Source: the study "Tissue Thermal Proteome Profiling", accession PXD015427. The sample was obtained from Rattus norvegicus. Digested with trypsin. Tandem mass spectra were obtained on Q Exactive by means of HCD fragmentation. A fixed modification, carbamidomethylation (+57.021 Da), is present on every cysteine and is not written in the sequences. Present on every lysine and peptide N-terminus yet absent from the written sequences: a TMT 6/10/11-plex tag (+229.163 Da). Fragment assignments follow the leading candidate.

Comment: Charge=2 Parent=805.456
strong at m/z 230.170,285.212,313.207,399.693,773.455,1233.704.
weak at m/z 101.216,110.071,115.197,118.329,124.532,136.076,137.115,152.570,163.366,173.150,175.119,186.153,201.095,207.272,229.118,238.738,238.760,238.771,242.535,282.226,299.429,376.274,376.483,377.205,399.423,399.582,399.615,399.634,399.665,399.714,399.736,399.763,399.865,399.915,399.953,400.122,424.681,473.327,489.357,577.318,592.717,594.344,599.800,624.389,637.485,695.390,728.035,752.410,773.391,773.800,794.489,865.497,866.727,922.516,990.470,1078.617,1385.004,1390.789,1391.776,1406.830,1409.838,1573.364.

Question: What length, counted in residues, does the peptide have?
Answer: 10 residues.

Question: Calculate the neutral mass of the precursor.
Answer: Mass (neutral) 1608.897 Da, computed as (m/z − 1.00728) × 2.

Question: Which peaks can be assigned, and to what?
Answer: 376.274 = y_1; 594.344 = y_2; 695.390 = y_3; 752.410 = y_4; 865.497 = y_5; 922.516 = y_6; 1233.704 = y_9; 377.205 = b_1; 577.318 = y_2-NH3; 624.389 = b_4-CH4SO; 773.455 = prec-CH4SO^2+; 230.170 = whole tag

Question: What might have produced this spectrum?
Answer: M[Oxidation]PTLGLGTW[Dioxidation]K (confidence 90%)

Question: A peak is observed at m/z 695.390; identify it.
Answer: The m/z 695.390 peak is y_3, meaning the last 3 residues (TWK), charge 1+.

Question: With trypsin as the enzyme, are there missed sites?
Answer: The peptide contains none.

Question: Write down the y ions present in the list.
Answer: y1, y2, y3, y4, y5, y6 and y9.

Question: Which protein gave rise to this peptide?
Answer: Aldo-keto reductase family 1 member B1 (Akr1b1, P07943), residues 13 to 22 (other genes whose proteins hold it: 2).